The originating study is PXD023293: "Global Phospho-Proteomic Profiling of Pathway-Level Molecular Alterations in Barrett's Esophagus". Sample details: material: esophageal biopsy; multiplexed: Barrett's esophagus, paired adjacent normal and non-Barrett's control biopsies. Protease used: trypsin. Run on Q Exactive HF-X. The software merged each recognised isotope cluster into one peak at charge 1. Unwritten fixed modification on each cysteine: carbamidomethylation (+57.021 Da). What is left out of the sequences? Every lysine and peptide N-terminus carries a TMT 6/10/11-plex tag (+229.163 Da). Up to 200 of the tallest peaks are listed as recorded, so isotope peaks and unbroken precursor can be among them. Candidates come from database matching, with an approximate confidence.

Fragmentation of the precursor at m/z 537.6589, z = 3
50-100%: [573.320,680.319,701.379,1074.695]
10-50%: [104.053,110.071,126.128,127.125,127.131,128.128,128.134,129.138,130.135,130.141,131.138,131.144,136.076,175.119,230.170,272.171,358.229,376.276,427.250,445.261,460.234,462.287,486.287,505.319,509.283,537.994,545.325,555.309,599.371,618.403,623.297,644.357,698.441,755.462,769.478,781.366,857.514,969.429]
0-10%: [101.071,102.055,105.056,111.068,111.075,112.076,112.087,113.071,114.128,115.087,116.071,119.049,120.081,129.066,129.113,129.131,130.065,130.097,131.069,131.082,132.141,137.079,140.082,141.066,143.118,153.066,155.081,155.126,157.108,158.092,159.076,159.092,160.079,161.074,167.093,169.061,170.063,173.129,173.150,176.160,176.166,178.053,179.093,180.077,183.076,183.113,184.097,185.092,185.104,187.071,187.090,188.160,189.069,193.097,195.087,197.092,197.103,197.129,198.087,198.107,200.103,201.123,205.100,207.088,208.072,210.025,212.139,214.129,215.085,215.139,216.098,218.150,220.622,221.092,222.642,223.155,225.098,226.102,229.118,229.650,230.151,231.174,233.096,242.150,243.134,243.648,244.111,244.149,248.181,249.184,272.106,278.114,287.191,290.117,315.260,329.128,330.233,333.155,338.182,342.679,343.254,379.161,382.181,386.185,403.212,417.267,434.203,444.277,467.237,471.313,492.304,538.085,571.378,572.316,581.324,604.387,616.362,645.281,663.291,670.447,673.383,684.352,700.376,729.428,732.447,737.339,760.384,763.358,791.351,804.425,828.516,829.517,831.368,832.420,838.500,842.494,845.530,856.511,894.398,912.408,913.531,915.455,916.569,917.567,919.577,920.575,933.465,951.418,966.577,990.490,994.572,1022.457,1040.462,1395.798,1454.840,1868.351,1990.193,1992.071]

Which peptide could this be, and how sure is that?
QQLVASHLEK [0.99]

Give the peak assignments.
101.071 Imm-Q
102.055 Imm-E
110.071 Imm-H
111.075 Imm-H isotope
126.128 reporter
127.125 reporter
127.131 reporter
128.128 reporter
128.134 reporter
129.131 reporter
129.138 reporter
130.135 reporter
130.141 reporter
131.138 reporter
131.144 reporter
132.141 reporter isotope
230.170 intact tag
231.174 intact tag isotope
330.233 a1
338.182 int. SHL
358.229 b1
376.276 y1
486.287 b2
505.319 y2
571.378 a3
599.371 b3
618.403 y3
670.447 a4
698.441 b4
755.462 y4
769.478 b5
828.516 a6
838.500 b6-H2O
842.494 y5
856.511 b6
913.531 y6